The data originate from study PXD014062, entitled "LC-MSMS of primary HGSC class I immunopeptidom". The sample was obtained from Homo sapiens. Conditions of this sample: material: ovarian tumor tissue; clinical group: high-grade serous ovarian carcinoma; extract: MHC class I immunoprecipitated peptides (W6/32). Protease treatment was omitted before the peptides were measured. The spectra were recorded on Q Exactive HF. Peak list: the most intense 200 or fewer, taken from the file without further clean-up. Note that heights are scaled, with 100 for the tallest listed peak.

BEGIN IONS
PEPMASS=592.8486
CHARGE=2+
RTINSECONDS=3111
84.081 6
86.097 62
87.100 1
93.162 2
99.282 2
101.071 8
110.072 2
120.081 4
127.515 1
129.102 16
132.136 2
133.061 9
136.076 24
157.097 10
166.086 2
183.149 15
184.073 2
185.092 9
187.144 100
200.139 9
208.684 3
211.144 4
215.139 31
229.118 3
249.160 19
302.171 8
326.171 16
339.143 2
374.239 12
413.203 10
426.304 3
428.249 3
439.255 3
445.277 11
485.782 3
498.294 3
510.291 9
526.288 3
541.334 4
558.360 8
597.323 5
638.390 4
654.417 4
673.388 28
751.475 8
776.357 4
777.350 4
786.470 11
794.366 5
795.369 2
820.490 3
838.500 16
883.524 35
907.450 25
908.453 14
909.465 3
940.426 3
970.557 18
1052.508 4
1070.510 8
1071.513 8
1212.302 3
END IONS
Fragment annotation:
y1 +N: 133.061
y3 +KL: 374.239
y4 +A: 445.277
y5 +L: 558.360
y6 +D: 673.388
y7 +L: 786.470
y8 +P: 883.524
y9 +S: 970.557
y9^2: 485.782
b2 +TI: 215.139
b3 +S: 302.171
y2-17: 229.118
y4-17: 428.249
y5-17: 541.334
a2: 187.144
internal-SP-28: 157.097
internal-PL-28: 183.149
internal-SP: 185.092
internal-AK: 200.139
internal-PL: 211.144
internal-PLD: 326.171
internal-SPLD: 413.203
internal-LAKL: 426.304
internal-PLDL: 439.255
internal-PLDLA: 510.291
internal-PLDLAK: 638.390
Imm-K-17: 84.081
Imm-L/I: 86.097
Imm-L/I isotope: 87.100
Putative peptide: TISPLDLAKLN, probability 99%
Mods: none
Chemical formula: C53H93N13O17
Mass error: +1.2 ppm
Matched intensity: 68%
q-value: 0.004
Source protein: Poly(rC)-binding protein 1 (PCBP1, Q15365)
Residues: 229-239
Taxon: Homo sapiens
Measured neutral mass: 1183.683 Da
Order not shown by the fragments: T1-I2, K9-L10